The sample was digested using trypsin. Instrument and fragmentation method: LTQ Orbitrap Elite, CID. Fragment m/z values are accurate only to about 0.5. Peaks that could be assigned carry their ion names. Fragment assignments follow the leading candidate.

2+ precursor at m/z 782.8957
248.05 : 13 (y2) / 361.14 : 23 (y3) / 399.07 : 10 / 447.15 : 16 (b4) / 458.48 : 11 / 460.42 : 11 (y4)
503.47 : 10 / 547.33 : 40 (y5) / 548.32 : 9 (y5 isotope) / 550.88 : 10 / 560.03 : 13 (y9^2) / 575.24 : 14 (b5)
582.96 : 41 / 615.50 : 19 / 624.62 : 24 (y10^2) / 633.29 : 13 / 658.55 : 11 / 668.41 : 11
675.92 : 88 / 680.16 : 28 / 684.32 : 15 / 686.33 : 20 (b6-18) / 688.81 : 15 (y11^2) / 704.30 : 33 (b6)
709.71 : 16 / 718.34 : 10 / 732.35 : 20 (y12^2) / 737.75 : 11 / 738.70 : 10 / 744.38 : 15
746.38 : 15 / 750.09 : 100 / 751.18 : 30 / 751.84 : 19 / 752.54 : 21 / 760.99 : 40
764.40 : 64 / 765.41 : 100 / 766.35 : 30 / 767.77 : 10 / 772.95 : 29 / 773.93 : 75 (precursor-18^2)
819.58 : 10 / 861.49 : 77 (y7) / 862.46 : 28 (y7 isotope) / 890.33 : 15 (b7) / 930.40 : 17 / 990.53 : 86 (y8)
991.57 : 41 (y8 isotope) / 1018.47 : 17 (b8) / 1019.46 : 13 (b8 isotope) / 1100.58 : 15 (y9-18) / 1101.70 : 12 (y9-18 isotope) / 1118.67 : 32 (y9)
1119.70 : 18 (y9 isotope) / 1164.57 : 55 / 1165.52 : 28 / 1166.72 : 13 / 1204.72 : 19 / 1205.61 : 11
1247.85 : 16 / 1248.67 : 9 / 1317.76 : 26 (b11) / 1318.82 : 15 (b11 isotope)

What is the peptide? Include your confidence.
* TSEEKEWQSVLTK | firm

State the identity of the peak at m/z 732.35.
m/z: 732.35 | Ion: y12^2 | Description: the last 12 residues (SEEKEWQSVLTK), charge 2+

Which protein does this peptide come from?
Uncharacterized protein (HNR31_000227, A0A7W0BXD7), residues 164 to 176.